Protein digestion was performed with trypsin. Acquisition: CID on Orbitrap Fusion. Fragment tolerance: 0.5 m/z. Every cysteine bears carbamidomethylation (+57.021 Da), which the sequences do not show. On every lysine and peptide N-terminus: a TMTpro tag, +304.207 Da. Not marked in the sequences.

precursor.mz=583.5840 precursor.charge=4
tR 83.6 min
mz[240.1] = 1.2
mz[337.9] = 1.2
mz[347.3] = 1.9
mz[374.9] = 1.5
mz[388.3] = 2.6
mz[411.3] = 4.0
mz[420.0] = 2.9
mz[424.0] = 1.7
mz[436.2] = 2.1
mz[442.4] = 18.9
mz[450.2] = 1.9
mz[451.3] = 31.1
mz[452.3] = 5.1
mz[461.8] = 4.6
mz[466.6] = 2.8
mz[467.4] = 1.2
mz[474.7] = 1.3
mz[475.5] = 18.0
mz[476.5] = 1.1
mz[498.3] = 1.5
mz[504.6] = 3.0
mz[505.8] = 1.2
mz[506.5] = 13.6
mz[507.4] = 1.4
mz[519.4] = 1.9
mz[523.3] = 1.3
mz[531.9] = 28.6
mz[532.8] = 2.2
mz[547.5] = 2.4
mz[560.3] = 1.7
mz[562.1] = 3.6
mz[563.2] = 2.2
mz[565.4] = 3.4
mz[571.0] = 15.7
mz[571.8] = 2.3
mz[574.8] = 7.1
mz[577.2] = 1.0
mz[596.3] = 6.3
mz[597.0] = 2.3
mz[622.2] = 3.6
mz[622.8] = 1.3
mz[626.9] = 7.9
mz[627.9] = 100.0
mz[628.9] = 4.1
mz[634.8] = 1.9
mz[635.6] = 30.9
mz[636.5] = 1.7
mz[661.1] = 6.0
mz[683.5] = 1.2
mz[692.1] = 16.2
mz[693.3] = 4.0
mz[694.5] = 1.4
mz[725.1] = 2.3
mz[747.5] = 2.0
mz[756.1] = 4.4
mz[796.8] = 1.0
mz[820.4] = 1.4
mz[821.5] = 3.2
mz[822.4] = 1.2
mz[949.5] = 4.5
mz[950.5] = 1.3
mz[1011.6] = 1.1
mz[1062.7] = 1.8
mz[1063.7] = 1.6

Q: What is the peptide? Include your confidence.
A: MEQQQLEEQKK [0.99]

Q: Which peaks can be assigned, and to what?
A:
m/z 451.3: y1
m/z 635.6: y5^2
m/z 531.9: b6^2
m/z 442.4: y2^2
m/z 475.5: b5^2
m/z 692.1: y6^2
m/z 571.0: y4^2
m/z 506.5: y3^2
m/z 596.3: b7^2
m/z 661.1: b8^2
m/z 452.3: y1 iso1
m/z 949.5: b5
m/z 756.1: y7^2
m/z 565.4: b2
m/z 821.5: b4
m/z 725.1: b9^2
m/z 436.2: b1
m/z 950.5: b5 iso1
m/z 822.4: b4 iso1

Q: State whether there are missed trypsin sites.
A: 1 in total, after K10.